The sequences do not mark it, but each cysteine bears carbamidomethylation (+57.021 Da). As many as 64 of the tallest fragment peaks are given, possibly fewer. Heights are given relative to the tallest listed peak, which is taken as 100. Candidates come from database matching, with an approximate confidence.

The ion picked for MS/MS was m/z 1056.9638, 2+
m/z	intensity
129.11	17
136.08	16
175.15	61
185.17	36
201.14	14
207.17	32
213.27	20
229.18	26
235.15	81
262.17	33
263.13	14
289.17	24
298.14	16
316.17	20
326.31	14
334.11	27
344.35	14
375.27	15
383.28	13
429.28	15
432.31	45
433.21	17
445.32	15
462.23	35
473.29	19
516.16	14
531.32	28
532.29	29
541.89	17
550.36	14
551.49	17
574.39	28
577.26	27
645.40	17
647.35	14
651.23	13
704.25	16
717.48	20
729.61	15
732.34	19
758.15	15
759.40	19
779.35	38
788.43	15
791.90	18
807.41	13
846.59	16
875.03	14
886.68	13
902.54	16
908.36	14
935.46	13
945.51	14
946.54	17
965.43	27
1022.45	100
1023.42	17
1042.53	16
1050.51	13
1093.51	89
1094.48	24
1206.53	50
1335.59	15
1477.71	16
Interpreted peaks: Y immonium 136.08 | y1 175.15 | a2 207.17 | b2 235.15 | y2 262.17 | b3-H2O 316.17 | b3 334.11 | b4-H2O or y4-NH3 445.32 | y4 462.23 | b5-H2O 532.29 | b5 550.36 | y5 577.26 | b6-H2O 645.40 | y7 779.35 | y8 908.36 | y9 965.43 | y10 1022.45 | y10 isotope 1023.42 | y11 1093.51 | y11 isotope 1094.48 | y12 1206.53 | y13 1335.59
Rank 1: AYVESIDELAGGESDDAESR, probability 0.99
Formula: C86H133N23O39 | Mass error: -0.0 ppm | Share of listed intensity explained: 51% | Bonds covered: 14 of 19 | Species: Mycolicibacterium smegmatis | Order not shown by the fragments: A1-Y2, E4-S5, I6-D7, S14-D15, A17-E18

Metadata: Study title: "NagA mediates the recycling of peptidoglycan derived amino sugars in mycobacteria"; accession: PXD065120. This one is from Mycolicibacterium smegmatis. Protease for the digest: trypsin. Tandem mass spectra were obtained on Orbitrap Fusion. Fragment tolerance: 0.5 m/z.